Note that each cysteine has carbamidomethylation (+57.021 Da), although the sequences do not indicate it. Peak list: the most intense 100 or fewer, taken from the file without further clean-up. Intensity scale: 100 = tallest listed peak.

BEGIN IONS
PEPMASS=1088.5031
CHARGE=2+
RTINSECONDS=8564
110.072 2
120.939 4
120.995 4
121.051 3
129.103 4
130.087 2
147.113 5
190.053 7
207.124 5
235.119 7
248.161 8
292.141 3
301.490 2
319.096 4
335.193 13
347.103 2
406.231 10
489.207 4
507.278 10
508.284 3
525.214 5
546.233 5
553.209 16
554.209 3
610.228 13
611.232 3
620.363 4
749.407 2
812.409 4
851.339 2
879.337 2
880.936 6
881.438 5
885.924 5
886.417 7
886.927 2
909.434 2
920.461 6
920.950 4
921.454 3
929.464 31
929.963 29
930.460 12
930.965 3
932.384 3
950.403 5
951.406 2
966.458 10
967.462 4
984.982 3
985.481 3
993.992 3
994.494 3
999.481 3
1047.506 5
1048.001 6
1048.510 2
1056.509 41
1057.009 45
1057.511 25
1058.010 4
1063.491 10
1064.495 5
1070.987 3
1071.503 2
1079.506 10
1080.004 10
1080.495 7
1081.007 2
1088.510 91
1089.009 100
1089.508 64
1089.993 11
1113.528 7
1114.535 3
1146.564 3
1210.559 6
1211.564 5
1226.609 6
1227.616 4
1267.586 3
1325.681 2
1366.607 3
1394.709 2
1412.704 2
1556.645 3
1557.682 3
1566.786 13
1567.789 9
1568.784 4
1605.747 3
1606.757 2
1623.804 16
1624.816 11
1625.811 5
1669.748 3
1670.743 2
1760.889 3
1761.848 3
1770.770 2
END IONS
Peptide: [+42.0106]-M[+15.9949]EPHGPGSVLFGCELTASTK, probability 0.99
Calculated mass: 2174.9976 Da
Share of listed intensity explained: 91%
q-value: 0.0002
Protein's organism: Gallus gallus
Observed mass: 2174.992 Da
Identified fragments:
110.072 imm H
129.103 y1-H2O
130.087 y1-NH3
147.113 y1
190.053 b1
207.124 int. PH-CO
235.119 int. PH
248.161 y2
292.141 int. PHG
319.096 b2
335.193 y3
347.103 int. GCE
406.231 y4
489.207 b4-CH4SO
507.278 y5
508.284 y5 isotope
525.214 a4
546.233 b5-CH4SO
553.209 b4
554.209 b4 isotope
610.228 b5
611.232 b5 isotope
620.363 y6
749.407 y7
812.409 y16 2+
851.339 b8
880.936 y17 2+
881.438 y17 2+ isotope
909.434 y8
920.461 y18-H2O 2+
920.950 y18-NH3 2+
921.454 y18-NH3 2+ isotope
929.464 y18 2+
929.963 y18 2+ isotope
930.460 y18 2+ 2nd isotope
930.965 y18 2+ 3rd isotope
932.384 b9-H2O
950.403 b9
951.406 b9 isotope
966.458 y9
967.462 y9 isotope
984.982 y19-H2O 2+
985.481 y19-H2O 2+ isotope
993.992 y19 2+
994.494 y19 2+ isotope
1056.509 parent-CH4SO 2+
1057.009 parent-CH4SO 2+ isotope
1057.511 parent-CH4SO 2+ 2nd isotope
1058.010 parent-CH4SO 2+ 3rd isotope
1063.491 b10
1064.495 b10 isotope
1079.506 parent-H2O 2+
1080.004 parent-H2O 2+ isotope
1088.510 parent 2+
1089.009 parent 2+ isotope
1089.508 parent 2+ 2nd isotope
1113.528 y10
1114.535 y10 isotope
1146.564 b11-CH4SO
1210.559 b11
1211.564 b11 isotope
1226.609 y11
1227.616 y11 isotope
1267.586 b12
1325.681 y12
1394.709 y13-H2O
1412.704 y13
1556.645 b14
1566.786 y15
1567.789 y15 isotope
1568.784 y15 2nd isotope
1605.747 b15-CH4SO
1606.757 b15-CH4SO isotope
1623.804 y16
1624.816 y16 isotope
1625.811 y16 2nd isotope
1669.748 b15
1670.743 b15 isotope
1760.889 y17
1770.770 b16

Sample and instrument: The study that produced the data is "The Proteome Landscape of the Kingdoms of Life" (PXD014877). Sample details: organism: Gallus gallus; fraction: high-pH fraction 7. The enzyme used for digestion was trypsin. Spectra were recorded on Q Exactive using HCD fragmentation.